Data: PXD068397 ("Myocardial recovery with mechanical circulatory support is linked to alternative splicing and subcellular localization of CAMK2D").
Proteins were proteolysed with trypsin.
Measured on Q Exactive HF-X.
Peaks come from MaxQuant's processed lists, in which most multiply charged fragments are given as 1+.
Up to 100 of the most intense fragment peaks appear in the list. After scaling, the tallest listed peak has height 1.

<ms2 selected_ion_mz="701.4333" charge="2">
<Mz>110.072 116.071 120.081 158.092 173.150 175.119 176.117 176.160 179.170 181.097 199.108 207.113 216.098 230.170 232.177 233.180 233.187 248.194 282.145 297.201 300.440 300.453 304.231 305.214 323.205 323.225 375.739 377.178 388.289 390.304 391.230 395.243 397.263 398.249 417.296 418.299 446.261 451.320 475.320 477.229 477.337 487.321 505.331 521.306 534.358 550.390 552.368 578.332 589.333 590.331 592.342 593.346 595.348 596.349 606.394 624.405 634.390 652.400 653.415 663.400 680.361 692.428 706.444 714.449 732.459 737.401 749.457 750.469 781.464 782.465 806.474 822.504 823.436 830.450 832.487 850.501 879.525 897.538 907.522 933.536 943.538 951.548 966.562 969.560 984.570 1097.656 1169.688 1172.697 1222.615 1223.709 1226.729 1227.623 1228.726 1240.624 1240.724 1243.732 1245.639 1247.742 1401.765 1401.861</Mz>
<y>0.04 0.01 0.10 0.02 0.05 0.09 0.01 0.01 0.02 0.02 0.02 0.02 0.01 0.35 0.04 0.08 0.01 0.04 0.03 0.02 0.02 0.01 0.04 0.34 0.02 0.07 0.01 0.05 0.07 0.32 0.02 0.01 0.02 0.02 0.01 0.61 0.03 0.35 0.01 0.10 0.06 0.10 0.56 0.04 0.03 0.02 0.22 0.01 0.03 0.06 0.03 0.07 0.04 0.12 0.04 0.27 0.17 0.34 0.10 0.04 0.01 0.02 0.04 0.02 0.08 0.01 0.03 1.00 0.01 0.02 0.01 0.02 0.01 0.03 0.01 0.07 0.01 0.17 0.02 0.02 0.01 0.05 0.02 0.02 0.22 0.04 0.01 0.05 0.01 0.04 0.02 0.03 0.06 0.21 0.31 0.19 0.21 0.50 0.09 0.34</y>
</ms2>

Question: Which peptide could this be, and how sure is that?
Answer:
1) [+304.2071]-LSFPTTK[+304.2071], 0.99

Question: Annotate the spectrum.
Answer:
| m/z | ion |
|---|---|
| 120.08 | imm. F |
| 181.10 | PT-H2O internal |
| 199.11 | PT internal |
| 305.21 | intact tag |
| 375.74 | y4++ |
| 390.30 | a1 |
| 418.30 | b1 |
| 451.32 | y1 |
| 477.34 | a2 |
| 487.32 | b2-H2O |
| 505.33 | b2 |
| 534.36 | y2-H2O |
| 552.37 | y2 |
| 624.41 | a3 |
| 634.39 | b3-H2O |
| 652.40 | b3 |
| 653.42 | y3 |
| 692.43 | p-H2O++ |
| 732.46 | y4-H2O |
| 749.46 | b4 |
| 750.47 | y4 |
| 822.50 | a5 |
| 832.49 | b5-H2O |
| 850.50 | b5 |
| 879.53 | y5-H2O |
| 897.54 | y5 |
| 933.54 | b6-H2O |
| 951.55 | b6 |
| 966.56 | y6-H2O |
| 984.57 | y6 |
| 1401.86 | p |

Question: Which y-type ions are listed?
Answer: y1, y2, y3, y4, y5 and y6.

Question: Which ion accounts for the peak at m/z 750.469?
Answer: The peak at m/z 750.469 is y4: the last 4 residues (PTTK), charge 1+.

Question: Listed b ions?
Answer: b1, b2, b3, b4, b5 and b6.

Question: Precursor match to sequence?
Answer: Theory gives m/z 701.4335; the error is then -0.3 ppm.